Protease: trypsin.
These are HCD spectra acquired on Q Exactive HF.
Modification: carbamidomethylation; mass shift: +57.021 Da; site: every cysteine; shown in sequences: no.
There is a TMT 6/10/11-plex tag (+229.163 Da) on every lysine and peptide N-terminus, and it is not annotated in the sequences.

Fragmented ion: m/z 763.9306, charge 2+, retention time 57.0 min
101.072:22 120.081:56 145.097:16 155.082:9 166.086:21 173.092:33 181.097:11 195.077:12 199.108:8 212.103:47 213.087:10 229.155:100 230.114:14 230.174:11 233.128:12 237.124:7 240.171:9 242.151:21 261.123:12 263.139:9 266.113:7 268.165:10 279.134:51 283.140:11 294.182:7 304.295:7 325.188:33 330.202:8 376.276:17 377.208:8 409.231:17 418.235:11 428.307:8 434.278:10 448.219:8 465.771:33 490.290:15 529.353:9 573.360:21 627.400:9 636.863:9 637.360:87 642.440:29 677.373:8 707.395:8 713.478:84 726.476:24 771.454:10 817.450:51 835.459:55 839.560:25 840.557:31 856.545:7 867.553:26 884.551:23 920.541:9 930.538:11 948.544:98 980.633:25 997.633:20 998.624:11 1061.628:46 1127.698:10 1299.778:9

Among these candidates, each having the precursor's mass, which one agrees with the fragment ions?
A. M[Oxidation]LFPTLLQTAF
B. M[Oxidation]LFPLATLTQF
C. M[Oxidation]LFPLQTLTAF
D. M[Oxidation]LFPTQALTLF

A
Ion types: b and y; matched: 8 for A, 4 for B, 5 for C and 5 for D.

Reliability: 99%
Identified fragments: 101.072 imm Q; 120.081 imm F; 166.086 y1; 237.124 y2; 377.208 b1; 448.219 y4-H2O; 490.290 b2; 573.360 b3-CH4SO; 637.360 b3; 817.450 b5-H2O; 835.459 b5; 884.551 b6-CH4SO; 930.538 b6-H2O; 948.544 b6; 997.633 b7-CH4SO; 1061.628 b7